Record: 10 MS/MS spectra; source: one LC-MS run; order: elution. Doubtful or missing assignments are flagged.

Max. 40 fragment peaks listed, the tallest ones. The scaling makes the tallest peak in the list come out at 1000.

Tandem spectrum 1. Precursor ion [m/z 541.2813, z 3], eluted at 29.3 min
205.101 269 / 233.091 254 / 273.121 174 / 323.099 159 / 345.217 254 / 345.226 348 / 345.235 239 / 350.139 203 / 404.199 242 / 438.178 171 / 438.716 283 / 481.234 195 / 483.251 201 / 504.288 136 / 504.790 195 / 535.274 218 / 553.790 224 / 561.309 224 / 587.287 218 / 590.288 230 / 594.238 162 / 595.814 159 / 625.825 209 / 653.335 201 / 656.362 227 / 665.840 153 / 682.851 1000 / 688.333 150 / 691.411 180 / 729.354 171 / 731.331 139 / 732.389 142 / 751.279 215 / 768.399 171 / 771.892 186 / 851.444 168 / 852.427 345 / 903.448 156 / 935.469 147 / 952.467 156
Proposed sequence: ASVNENSTQAFKGIR
Estimated confidence: 0.90
Runners-up: n/a
Precursor error: +0.1 ppm
Stretches of unproven order: A1-S2, S7-K12, G13-R15
Peak annotations: 345.226 (y3) | 504.288 (y9++) | 561.309 (y10++) | 625.825 (y11++) | 682.851 (y12++) | 732.389 (y13++) | 535.274 (precursor-H2O+++)

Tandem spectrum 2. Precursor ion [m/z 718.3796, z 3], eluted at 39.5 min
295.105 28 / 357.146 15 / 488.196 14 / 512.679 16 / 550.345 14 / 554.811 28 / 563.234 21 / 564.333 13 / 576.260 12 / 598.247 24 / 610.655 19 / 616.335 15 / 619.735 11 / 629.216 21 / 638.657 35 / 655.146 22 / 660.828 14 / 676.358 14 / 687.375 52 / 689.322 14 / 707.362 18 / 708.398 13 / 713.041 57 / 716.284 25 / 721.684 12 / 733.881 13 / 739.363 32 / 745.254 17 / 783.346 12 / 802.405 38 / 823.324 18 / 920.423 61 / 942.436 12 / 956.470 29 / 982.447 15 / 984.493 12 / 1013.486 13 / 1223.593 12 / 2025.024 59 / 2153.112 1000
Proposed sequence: KLGAAHVVNSMDKDAAEQIR
Estimated confidence: 0.90
Runners-up: n/a
Precursor error: +5.1 ppm
Stretches of unproven order: G3-V8, N9-M11, D12-K13, A16-R20
Peak annotations: 616.335 (y5) | 687.375 (y6) | 802.405 (y7) | 689.322 (y12++) | 956.470 (y18++) | 2025.024 (y19) | 554.811 (b11++) | 676.358 (b13++) | 733.881 (b14++) | 2153.112 (precursor)

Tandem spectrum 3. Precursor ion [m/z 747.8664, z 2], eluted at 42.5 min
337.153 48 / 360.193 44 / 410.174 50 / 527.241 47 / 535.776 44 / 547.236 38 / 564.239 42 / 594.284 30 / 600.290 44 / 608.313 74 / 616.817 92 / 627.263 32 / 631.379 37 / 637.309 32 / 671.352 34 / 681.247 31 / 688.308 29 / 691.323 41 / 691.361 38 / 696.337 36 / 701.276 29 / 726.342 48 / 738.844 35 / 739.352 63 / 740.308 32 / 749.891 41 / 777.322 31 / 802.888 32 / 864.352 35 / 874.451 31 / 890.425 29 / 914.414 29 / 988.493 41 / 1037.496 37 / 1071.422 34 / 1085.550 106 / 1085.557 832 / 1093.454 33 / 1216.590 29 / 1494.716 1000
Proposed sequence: DFFPNENNELKK
Estimated confidence: 0.90
Runners-up: n/a
Precursor error: +2.1 ppm
Stretches of unproven order: D1-F2, E6-N7, N8-K12
Peak annotations: 631.379 (y5) | 874.451 (y7) | 988.493 (y8) | 1085.557 (y9) | 616.817 (y10++) | 410.174 (b3) | 864.352 (b7) | 608.313 (y10-NH3++) | 739.352 (precursor-NH3++) | 1494.716 (precursor)

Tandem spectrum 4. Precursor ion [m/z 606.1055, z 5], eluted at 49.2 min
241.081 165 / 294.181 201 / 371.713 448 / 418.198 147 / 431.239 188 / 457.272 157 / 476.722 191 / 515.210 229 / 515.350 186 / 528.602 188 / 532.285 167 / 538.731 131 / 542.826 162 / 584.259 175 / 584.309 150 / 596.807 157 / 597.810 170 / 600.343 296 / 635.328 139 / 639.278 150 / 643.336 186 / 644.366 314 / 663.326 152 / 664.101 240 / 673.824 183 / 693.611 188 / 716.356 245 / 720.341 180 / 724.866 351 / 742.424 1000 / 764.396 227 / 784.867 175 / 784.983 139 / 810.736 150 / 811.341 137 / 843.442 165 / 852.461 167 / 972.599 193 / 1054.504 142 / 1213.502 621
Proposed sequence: MNEEKGDAKPDKFSYSDLTKPLTQQR
Estimated confidence: 0.60
Runners-up: n/a
Peak annotations: 431.239 (y3) | 532.285 (y4) | 742.424 (y6) | 371.713 (y6++) | 542.826 (y9++) | 600.343 (y10++)

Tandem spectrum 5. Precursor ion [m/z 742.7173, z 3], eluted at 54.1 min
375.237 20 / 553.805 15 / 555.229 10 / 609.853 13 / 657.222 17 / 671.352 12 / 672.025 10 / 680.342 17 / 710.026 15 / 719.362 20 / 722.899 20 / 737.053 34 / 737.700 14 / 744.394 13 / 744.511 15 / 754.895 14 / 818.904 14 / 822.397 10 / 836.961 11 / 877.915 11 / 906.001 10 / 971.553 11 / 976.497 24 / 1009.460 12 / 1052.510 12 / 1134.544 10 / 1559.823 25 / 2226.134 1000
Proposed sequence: VDSDHIDNLIKKEENTISR
Estimated confidence: 0.90
Runners-up: n/a
Precursor error: +0.6 ppm
Stretches of unproven order: V1-H5, N8-L9, I10-K11, K12-E13, N15-T16, I17-R19
Peak annotations: 375.237 (y3) | 719.362 (y6) | 976.497 (y8) | 722.899 (y12++) | 1559.823 (y13) | 836.961 (y14++) | 1009.460 (b9) | 818.904 (b14++)

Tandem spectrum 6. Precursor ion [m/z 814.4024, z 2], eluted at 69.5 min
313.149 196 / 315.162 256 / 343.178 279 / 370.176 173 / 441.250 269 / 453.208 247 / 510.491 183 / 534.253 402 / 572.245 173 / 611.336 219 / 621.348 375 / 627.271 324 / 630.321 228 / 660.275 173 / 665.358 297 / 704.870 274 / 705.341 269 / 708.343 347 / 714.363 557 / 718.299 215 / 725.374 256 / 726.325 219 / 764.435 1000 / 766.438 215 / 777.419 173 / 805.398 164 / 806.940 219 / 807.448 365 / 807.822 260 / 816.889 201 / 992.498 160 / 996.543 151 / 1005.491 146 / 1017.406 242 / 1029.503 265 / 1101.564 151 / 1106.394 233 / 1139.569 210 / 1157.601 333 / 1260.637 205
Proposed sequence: SNPATYTEVFTEIR
Estimated confidence: 0.90
Runners-up: n/a
Precursor error: +0.8 ppm
Stretches of unproven order: S1-A4, Y6-E8, F10-R14
Peak annotations: 665.358 (y5) | 764.435 (y6) | 1157.601 (y9) | 370.176 (b4) | 1139.569 (y9-H2O) | 704.870 (y12-H2O++) | 705.341 (y12-NH3++) | 453.208 (b5-H2O) | 718.299 (b7-NH3) | 805.398 (precursor-H2O++) | 534.253 (int(PATYT))

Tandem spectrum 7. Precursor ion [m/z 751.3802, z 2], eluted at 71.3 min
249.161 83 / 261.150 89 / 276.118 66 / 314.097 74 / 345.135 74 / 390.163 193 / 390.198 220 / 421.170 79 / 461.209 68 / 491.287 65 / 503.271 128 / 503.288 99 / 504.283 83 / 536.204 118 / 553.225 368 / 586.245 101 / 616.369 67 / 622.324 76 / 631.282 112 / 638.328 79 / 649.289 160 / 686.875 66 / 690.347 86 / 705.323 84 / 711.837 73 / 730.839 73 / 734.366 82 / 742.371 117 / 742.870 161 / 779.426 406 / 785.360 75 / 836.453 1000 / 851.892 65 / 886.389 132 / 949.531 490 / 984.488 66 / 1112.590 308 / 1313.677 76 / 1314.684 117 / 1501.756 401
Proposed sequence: STSNYLGYILENK
Estimated confidence: 0.99
Runners-up: n/a
Precursor error: -0.1 ppm
Stretches of unproven order: S1-T2, E11-K13
Peak annotations: 390.198 (y3) | 503.288 (y4) | 616.369 (y5) | 779.426 (y6) | 836.453 (y7) | 949.531 (y8) | 1112.590 (y9) | 1313.677 (y11) | 276.118 (b3) | 390.163 (b4) | 553.225 (b5) | 886.389 (b8) | 536.204 (b5-NH3) | 649.289 (b6-NH3) | 705.323 (b7-H2O) | 742.371 (precursor-H2O++) | 742.870 (precursor-NH3++) | 1501.756 (precursor) | 1314.684 (y11 13C)

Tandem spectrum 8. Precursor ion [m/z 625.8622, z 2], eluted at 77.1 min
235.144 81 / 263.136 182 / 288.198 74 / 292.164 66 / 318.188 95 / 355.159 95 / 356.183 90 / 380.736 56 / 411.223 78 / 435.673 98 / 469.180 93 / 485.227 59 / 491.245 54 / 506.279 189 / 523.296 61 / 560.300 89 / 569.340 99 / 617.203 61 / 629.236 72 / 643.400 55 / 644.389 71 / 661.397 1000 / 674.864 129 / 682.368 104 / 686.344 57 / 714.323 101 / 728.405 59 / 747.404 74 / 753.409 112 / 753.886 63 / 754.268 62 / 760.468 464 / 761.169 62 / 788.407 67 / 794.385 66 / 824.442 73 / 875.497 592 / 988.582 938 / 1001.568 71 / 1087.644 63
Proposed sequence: YVIDVPYLLR
Estimated confidence: 0.99
Runners-up: n/a
Precursor error: +2.2 ppm
Stretches of unproven order: P6-L8, L9-R10
Peak annotations: 288.198 (y2) | 661.397 (y5) | 760.468 (y6) | 380.736 (y6++) | 875.497 (y7) | 988.582 (y8) | 1087.644 (y9) | 263.136 (b2) | 491.245 (b4) | 235.144 (a2)

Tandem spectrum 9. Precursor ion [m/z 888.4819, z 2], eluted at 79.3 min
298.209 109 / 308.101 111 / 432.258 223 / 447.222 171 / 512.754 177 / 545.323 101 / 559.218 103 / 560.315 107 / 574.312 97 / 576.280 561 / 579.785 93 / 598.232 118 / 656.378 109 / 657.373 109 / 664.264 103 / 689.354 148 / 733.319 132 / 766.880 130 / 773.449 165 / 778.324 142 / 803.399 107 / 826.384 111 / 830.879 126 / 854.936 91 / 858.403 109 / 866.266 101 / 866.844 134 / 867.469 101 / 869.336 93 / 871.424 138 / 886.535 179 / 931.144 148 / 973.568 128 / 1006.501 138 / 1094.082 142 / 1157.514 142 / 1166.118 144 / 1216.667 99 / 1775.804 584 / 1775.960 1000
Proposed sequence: LIADFENSIEVISGIR
Estimated confidence: 0.90
Runners-up: n/a
Precursor error: +1.5 ppm
Stretches of unproven order: L1-A3, D4-F5, E10-I12, S13-R16
Peak annotations: 432.258 (y4) | 773.449 (y7) | 886.535 (y8) | 973.568 (y9) | 1216.667 (y11) | 298.209 (b3) | 560.315 (b5) | 689.354 (b6) | 803.399 (b7) | 766.880 (y14-NH3++) | 1775.960 (precursor) | 447.222 (int(IADF))

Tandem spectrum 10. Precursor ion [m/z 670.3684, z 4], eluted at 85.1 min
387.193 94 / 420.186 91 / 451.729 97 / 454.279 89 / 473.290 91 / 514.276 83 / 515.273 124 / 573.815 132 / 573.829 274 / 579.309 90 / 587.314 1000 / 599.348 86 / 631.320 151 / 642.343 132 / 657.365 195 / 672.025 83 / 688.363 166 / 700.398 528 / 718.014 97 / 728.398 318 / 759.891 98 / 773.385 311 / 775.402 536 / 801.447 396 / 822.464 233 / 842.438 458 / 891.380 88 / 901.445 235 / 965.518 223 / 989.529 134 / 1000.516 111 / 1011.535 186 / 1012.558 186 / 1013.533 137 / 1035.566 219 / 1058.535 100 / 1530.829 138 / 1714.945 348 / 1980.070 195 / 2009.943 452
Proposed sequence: AKTPLHTFHIPVMGLAYTIDSPIR
Estimated confidence: 0.90
Runners-up: n/a
Precursor error: +1.1 ppm
Stretches of unproven order: A1-T7, F8-I10, P11-G14, D20-R24
Peak annotations: 587.314 (y5) | 700.398 (y6) | 801.447 (y7) | 1035.566 (y9) | 965.518 (y17++) | 573.829 (b10++) | 1530.829 (b14) | 822.464 (b15++) | 1714.945 (b16) | 454.279 (y4-H2O) | 728.398 (b13-H2O++)
Probably mixed in: AALKEEMQVGINAYALYK/3 at m/z 671.35, with 642.343 (b6) | 657.365 (y5) | 773.385 (b7) | 842.438 (y7) | 901.445 (b8) | 1000.516 (b9)

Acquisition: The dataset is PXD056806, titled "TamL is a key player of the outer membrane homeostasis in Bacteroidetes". The sample derives from Flavobacterium johnsoniae. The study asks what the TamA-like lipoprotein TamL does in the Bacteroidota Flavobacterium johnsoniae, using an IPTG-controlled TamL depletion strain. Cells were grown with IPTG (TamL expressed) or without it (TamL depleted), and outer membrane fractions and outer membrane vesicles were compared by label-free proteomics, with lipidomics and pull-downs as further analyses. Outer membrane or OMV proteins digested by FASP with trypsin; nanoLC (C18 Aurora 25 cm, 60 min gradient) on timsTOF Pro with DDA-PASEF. Recorded for this sample: medium: CYE medium. Digestion protease: trypsin. MS used: timsTOF Pro.